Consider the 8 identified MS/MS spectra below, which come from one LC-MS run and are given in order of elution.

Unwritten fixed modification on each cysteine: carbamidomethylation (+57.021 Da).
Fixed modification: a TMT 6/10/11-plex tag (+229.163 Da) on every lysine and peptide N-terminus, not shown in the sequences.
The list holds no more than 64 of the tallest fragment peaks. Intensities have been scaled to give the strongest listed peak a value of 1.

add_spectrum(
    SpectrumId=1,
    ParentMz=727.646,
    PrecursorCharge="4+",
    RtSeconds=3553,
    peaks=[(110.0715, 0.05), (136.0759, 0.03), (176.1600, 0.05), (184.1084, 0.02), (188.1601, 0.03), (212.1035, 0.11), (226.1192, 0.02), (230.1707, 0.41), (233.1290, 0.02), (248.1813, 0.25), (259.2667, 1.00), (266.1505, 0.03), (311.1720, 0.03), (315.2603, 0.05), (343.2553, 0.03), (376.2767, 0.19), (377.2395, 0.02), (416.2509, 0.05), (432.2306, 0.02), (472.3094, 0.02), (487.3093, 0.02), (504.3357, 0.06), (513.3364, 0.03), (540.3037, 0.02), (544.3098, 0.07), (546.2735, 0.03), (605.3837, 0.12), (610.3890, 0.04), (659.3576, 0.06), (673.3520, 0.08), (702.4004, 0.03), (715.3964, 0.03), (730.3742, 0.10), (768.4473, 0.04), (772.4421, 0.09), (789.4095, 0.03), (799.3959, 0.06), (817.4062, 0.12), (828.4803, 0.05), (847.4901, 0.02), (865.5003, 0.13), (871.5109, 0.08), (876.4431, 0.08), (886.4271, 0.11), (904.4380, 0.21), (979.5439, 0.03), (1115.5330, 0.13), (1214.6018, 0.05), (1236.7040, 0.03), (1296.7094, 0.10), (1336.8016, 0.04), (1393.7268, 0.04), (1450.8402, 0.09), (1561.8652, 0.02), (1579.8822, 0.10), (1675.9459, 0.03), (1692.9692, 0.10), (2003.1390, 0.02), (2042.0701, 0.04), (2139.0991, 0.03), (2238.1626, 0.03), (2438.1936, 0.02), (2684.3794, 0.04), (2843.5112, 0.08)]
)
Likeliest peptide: WQEGSSPNVLENKNPYTQK as its M+1 isotope
ID confidence: 99%
Taxon: Bacillus subtilis
Assignments: [(136.0759, "imm(Y)"), (184.1084, "internal PN-CO"), (212.1035, "internal PN"), (230.1707, "whole tag"), (311.1720, "internal PNV"), (376.2767, "y1"), (416.2509, "b1"), (472.3094, "internal NK"), (487.3093, "y2-NH3"), (504.3357, "y2"), (544.3098, "b2"), (605.3837, "y3"), (673.3520, "b3"), (715.3964, "internal ENKN"), (730.3742, "b4"), (768.4473, "y4"), (789.4095, "a5"), (799.3959, "b5-H2O"), (817.4062, "b5"), (847.4901, "y5-H2O"), (865.5003, "y5"), (876.4431, "a6"), (886.4271, "b6-H2O"), (904.4380, "b6"), (979.5439, "y6"), (1115.5330, "b8"), (1214.6018, "b9"), (1336.8016, "y7"), (1450.8402, "y8"), (1561.8652, "y9-H2O"), (1579.8822, "y9"), (1675.9459, "y10-NH3"), (1692.9692, "y10"), (2003.1390, "y13"), (2042.0701, "b14")]

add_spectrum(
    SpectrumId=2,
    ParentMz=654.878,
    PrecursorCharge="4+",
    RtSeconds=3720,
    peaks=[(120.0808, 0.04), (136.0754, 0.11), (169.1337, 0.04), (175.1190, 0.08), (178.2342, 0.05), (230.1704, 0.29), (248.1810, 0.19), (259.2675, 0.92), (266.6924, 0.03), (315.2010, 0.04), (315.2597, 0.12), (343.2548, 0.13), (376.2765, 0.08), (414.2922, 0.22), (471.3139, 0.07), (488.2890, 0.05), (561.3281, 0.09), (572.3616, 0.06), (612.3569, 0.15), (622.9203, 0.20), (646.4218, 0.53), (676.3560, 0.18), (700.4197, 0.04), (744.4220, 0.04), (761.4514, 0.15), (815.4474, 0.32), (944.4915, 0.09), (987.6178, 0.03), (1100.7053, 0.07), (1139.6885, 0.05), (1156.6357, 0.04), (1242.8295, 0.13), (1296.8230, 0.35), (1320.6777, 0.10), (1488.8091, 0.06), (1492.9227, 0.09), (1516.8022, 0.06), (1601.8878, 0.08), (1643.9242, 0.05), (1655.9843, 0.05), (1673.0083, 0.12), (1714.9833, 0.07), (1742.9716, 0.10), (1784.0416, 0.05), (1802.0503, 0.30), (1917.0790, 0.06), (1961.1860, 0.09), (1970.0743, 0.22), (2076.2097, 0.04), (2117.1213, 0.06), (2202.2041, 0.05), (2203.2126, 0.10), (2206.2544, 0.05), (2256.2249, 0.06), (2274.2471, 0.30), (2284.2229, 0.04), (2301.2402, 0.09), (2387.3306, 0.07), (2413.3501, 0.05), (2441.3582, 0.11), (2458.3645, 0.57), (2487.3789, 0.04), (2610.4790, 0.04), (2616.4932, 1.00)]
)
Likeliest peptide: LAGTQDEYGRPVLLLN(+0.98)NKR
ID confidence: 95%
Taxon: Bacillus subtilis
Assignments: [(136.0754, "imm(Y)"), (175.1190, "y1"), (230.1704, "whole tag"), (266.6924, "y2++"), (315.2010, "y3-NH3++"), (315.2597, "a1"), (343.2548, "b1"), (414.2922, "b2"), (471.3139, "b3"), (572.3616, "b4"), (646.4218, "y3"), (700.4197, "b5"), (744.4220, "y4-NH3"), (761.4514, "y4"), (815.4474, "b6"), (944.4915, "b7"), (987.6178, "y6"), (1100.7053, "y7"), (1296.8230, "y9"), (1320.6777, "b10"), (1488.8091, "a12"), (1492.9227, "y11-NH3"), (1516.8022, "b12"), (1655.9843, "y12-NH3"), (1673.0083, "y12"), (1714.9833, "a14"), (1742.9716, "b14"), (1784.0416, "y13-H2O"), (1802.0503, "y13"), (1917.0790, "y14"), (2203.2126, "y17"), (2256.2249, "y18-H2O"), (2274.2471, "y18"), (2616.4932, "precursor")]

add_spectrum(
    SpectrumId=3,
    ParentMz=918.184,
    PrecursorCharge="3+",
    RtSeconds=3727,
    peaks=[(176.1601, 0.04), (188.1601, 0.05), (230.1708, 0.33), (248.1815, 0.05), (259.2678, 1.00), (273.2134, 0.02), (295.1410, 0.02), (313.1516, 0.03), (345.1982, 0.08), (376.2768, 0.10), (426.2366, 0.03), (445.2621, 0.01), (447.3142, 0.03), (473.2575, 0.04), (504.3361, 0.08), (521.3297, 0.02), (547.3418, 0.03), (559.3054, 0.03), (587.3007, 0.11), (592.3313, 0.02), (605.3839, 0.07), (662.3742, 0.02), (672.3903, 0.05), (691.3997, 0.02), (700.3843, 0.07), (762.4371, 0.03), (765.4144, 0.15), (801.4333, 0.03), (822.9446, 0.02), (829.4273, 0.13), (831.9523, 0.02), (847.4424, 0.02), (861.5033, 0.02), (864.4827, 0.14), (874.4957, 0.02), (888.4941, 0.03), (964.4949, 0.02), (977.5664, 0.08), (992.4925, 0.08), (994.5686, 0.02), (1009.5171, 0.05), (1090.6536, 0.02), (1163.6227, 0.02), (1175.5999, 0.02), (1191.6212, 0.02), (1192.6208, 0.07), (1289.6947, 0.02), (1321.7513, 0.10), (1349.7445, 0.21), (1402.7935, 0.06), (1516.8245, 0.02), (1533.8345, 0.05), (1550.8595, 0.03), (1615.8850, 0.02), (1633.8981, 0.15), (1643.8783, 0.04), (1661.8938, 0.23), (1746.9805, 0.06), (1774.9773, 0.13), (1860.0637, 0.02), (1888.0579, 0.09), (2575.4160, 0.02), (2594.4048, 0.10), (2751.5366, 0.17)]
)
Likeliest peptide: DQNIEYKPSQIIVCTGAK as its M+1 isotope
ID confidence: 99%
Taxon: Bacillus subtilis
Assignments: [(230.1708, "whole tag"), (295.1410, "internal PSQ-H2O"), (313.1516, "internal PSQ"), (345.1982, "b1"), (376.2768, "y1"), (426.2366, "internal PSQI"), (445.2621, "a2"), (447.3142, "y2"), (473.2575, "b2"), (504.3361, "y3"), (521.3297, "internal YK"), (559.3054, "a3"), (587.3007, "b3"), (605.3839, "y4"), (672.3903, "a4"), (700.3843, "b4"), (765.4144, "y5"), (801.4333, "a5"), (822.9446, "b10-NH3++"), (829.4273, "b5"), (864.4827, "y6"), (964.4949, "a6"), (977.5664, "y7"), (992.4925, "b6"), (1090.6536, "y8"), (1321.7513, "a7"), (1349.7445, "b7"), (1402.7935, "y11"), (1533.8345, "b9"), (1633.8981, "a10"), (1643.8783, "b10-H2O"), (1661.8938, "b10"), (1746.9805, "a11"), (1774.9773, "b11"), (1860.0637, "a12"), (1888.0579, "b12"), (2751.5366, "precursor")]

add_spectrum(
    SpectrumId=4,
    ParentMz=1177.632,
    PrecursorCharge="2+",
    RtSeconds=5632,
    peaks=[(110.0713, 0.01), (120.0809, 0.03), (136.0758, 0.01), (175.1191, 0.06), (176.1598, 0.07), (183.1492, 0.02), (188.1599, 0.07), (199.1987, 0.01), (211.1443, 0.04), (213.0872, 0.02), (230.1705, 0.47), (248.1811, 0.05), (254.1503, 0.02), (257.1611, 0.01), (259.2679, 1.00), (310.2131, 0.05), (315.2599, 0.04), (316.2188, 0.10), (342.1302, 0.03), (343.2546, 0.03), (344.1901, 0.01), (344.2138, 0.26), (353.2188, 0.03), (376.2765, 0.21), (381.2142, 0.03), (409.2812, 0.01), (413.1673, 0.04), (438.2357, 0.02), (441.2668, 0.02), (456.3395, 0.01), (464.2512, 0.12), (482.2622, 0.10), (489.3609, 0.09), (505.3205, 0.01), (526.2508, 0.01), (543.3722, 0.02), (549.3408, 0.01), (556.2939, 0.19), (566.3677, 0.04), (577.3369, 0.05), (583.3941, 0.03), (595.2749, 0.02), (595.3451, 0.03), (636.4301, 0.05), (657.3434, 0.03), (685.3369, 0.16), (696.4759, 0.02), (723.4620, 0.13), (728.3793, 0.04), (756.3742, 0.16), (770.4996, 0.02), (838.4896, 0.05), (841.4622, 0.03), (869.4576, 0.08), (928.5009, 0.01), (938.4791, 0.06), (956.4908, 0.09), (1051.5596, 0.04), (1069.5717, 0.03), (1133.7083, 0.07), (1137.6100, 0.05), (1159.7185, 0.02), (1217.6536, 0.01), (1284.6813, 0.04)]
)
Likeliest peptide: NPDEALSLFGNQDSFLK as its M+1 isotope
ID confidence: 99%
Taxon: Bacillus subtilis
Assignments: [(120.0809, "imm(F)"), (230.1705, "whole tag"), (316.2188, "a1"), (342.1302, "internal PDE"), (344.2138, "b1"), (376.2765, "y1"), (413.1673, "internal PDEA"), (441.2668, "b2"), (489.3609, "y2"), (526.2508, "internal PDEAL"), (556.2939, "b3"), (636.4301, "y3"), (657.3434, "a4"), (685.3369, "b4"), (723.4620, "y4"), (728.3793, "a5"), (756.3742, "b5"), (838.4896, "y5"), (841.4622, "a6"), (869.4576, "b6"), (928.5009, "a7"), (938.4791, "b7-H2O"), (956.4908, "b7"), (1051.5596, "b8-H2O"), (1069.5717, "b8"), (1137.6100, "y8"), (1284.6813, "y9")]

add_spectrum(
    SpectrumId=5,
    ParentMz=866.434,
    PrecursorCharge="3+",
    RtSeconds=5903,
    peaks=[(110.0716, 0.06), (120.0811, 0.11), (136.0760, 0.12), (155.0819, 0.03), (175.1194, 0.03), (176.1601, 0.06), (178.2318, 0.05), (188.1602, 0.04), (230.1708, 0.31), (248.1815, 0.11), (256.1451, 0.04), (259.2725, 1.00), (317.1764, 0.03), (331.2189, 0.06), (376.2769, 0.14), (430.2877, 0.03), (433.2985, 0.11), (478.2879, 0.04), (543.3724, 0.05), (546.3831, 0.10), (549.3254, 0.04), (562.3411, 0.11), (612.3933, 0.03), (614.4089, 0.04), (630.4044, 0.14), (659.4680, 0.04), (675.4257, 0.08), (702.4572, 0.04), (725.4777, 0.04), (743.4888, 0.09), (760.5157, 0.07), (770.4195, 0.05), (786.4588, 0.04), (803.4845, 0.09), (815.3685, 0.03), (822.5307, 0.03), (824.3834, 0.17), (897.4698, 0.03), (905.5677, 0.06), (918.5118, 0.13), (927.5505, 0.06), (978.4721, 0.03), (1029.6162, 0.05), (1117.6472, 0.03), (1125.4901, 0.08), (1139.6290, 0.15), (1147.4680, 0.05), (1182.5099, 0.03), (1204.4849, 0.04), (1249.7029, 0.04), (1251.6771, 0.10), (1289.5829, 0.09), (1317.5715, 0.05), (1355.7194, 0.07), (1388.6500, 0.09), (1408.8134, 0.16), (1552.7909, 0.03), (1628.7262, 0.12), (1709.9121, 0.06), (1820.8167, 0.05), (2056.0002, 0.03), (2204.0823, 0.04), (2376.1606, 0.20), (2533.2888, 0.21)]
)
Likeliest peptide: TFACDWDGIVPDM(+15.99)YILGK with a sodium ion in place of a proton (+21.982 Da) (unlocalised)
ID confidence: 90%
Taxon: Bacillus subtilis
Assignments: [(120.0811, "imm(F)"), (136.0760, "imm(Y)"), (230.1708, "whole tag"), (331.2189, "b1"), (376.2769, "y1"), (433.2985, "y2"), (478.2879, "b2"), (546.3831, "y3"), (549.3254, "b3"), (659.4680, "y4"), (822.5307, "y5"), (824.3834, "b5"), (905.5677, "y6-CH4SO"), (1117.6472, "y8-CH4SO"), (1147.4680, "b7"), (1204.4849, "b8"), (1289.5829, "a9"), (1317.5715, "b9"), (1628.7262, "b12"), (1709.9121, "y13-CH4SO"), (2056.0002, "y16-CH4SO")]

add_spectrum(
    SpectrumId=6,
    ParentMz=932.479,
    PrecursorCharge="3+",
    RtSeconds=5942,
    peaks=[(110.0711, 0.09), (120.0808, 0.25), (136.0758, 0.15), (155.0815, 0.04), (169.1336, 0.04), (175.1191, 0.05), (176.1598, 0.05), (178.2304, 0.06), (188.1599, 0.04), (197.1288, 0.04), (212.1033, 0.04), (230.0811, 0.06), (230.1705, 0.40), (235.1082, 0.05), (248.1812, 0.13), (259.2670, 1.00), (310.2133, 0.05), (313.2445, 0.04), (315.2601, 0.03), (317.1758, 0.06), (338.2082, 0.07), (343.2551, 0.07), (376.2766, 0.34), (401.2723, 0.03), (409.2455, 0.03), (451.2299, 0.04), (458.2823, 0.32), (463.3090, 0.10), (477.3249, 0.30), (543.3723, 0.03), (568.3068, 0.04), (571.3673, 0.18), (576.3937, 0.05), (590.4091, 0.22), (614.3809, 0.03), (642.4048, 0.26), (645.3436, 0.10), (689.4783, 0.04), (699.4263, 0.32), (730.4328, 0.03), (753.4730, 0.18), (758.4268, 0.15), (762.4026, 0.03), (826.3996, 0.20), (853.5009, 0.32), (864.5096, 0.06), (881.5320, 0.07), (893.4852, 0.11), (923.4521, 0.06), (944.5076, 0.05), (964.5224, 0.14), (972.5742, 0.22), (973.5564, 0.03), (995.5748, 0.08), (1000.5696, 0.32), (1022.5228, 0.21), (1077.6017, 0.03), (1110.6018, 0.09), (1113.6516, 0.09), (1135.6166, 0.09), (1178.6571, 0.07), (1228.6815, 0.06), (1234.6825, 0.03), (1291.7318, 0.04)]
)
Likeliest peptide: LDIAGPGFIN(+0.98)FYM(+15.99)N(+0.98)NQYLTK
ID confidence: 90%
Next best: LDIAGPGFIN(+0.98)FYM(+15.99)NN(+0.98)QYLTK, probability 5%
The doubt is over which residue is modified.
Taxon: Bacillus subtilis
Assignments (best match): [(120.0808, "imm(F)"), (136.0758, "imm(Y)"), (155.0815, "internal GP"), (212.1033, "internal GPG"), (230.1705, "whole tag"), (315.2601, "a1"), (343.2551, "b1"), (376.2766, "y1"), (458.2823, "b2"), (477.3249, "y2"), (543.3723, "a3"), (571.3673, "b3"), (590.4091, "y3"), (642.4048, "b4"), (699.4263, "b5"), (753.4730, "y4"), (853.5009, "b7"), (864.5096, "y5-NH3"), (881.5320, "y5"), (972.5742, "a8"), (995.5748, "y6"), (1000.5696, "b8"), (1110.6018, "y7"), (1113.6516, "b9"), (1228.6815, "b10")]

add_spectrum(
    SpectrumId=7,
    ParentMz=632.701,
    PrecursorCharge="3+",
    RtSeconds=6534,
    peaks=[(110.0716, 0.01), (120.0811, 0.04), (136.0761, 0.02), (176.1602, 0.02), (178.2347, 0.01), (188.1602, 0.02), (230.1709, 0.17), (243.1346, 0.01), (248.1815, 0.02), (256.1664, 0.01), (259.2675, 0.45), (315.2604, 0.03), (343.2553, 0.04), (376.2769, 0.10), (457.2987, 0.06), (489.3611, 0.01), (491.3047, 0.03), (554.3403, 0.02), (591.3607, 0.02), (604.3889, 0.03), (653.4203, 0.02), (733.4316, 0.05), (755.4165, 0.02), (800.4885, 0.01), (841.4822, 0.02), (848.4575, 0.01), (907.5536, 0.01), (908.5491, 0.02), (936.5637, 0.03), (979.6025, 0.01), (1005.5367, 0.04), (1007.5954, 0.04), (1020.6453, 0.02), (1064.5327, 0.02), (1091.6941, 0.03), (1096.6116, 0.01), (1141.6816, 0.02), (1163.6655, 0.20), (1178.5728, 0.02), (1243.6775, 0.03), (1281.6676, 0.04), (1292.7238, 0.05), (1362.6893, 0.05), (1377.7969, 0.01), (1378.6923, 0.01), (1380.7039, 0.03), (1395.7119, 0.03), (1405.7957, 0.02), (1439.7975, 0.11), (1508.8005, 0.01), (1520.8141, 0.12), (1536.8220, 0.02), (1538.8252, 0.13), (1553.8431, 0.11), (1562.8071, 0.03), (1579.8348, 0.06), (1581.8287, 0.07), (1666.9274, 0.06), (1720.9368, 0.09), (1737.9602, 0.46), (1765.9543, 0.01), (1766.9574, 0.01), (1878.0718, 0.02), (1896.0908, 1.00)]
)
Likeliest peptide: LNPVFLLDEIDK with a sodium ion in place of a proton (+21.982 Da) (unlocalised)
ID confidence: 90%
Taxon: Bacillus subtilis
Assignments: [(120.0811, "imm(F)"), (230.1709, "whole tag"), (315.2604, "a1"), (343.2553, "b1"), (376.2769, "y1"), (457.2987, "b2"), (491.3047, "y2"), (604.3889, "y3"), (653.4203, "b4"), (733.4316, "y4"), (800.4885, "b5"), (1096.6116, "y7"), (1163.6655, "b8"), (1243.6775, "y8"), (1377.7969, "a10"), (1405.7957, "b10"), (1439.7975, "y10"), (1520.8141, "b11"), (1536.8220, "y11-NH3"), (1553.8431, "y11"), (1896.0908, "precursor")]

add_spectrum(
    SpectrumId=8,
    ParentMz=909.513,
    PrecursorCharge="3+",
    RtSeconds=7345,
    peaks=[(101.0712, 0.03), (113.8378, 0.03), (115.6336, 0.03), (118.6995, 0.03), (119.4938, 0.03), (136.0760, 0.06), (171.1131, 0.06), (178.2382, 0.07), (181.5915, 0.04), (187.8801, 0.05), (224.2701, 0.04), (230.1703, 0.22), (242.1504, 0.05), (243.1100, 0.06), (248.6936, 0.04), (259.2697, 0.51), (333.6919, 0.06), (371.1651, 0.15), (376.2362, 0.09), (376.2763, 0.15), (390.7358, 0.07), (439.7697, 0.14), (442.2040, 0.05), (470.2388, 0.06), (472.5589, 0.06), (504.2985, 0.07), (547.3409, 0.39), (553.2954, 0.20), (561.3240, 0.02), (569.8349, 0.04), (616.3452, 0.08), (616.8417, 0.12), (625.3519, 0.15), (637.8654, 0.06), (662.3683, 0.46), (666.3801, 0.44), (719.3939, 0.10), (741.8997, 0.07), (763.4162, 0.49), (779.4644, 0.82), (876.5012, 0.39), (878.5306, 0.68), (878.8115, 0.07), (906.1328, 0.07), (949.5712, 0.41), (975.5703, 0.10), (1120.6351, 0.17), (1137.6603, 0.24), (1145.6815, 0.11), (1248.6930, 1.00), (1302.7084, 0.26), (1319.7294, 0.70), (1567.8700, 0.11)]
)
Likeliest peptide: HADIIVAGNQAYVAVVLTN(+0.98)GNK
ID confidence: 99%
Taxon: Bacillus subtilis
Assignments: [(101.0712, "imm(Q)"), (136.0760, "imm(Y)"), (171.1131, "internal VA"), (230.1703, "whole tag"), (243.1100, "internal NQ"), (333.6919, "b4++"), (371.1651, "internal AGNQ"), (376.2763, "y1"), (439.7697, "b6++"), (547.3409, "y3"), (553.2954, "b3"), (662.3683, "y4"), (666.3801, "b4"), (741.8997, "b12++"), (763.4162, "y5"), (779.4644, "b5"), (876.5012, "y6"), (878.5306, "b6"), (949.5712, "b7"), (975.5703, "y7"), (1120.6351, "b9"), (1145.6815, "y9"), (1248.6930, "b10"), (1302.7084, "b11-NH3"), (1319.7294, "b11")]

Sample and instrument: The sample was prepared from Bacillus subtilis PY79. Peptides were generated by digestion with trypsin. The experiment used Orbitrap Fusion as its mass spectrometer.